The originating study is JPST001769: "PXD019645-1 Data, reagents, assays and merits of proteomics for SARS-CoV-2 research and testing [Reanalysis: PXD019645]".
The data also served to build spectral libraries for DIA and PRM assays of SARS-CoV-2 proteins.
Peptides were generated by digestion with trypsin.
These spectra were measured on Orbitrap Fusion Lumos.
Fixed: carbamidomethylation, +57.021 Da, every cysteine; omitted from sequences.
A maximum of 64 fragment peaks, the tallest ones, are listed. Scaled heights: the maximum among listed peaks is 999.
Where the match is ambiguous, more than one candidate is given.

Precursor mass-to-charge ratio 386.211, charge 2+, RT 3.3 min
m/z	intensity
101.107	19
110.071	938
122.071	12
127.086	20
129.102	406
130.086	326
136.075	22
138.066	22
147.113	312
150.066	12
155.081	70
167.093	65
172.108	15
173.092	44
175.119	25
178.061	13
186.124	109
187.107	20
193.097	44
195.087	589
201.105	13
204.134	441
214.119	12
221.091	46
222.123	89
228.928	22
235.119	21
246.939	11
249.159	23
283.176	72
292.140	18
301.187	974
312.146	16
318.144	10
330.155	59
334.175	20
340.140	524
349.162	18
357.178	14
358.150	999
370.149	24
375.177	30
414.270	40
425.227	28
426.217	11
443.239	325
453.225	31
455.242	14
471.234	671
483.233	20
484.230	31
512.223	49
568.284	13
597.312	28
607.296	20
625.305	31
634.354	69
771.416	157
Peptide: HGYIPGK - firm
Mods: none
Calculated mass: 770.4075 Da
Bonds covered: 6 of 6
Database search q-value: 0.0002
Observed mass: 770.407 Da
Peak labels:
- imm K, 101.107
- imm H, 110.071
- int. PG-CO, 127.086
- y1-H2O, 129.102
- y1-NH3, 130.086
- imm Y, 136.075
- y1, 147.113
- int. PG, 155.081
- a2, 167.093
- y2-H2O, 186.124
- y2-NH3, 187.107
- int. GY-CO, 193.097
- b2, 195.087
- y2, 204.134
- int. GY, 221.091
- y3-H2O, 283.176
- y3, 301.187
- a3, 330.155
- int. GYI, 334.175
- b3-H2O, 340.140
- b3, 358.150
- y4, 414.270
- a4, 443.239
- b4-H2O, 453.225
- b4, 471.234
- b5, 568.284
- a6, 597.312
- b6-H2O, 607.296
- b6, 625.305
- y6, 634.354
- prec, 771.416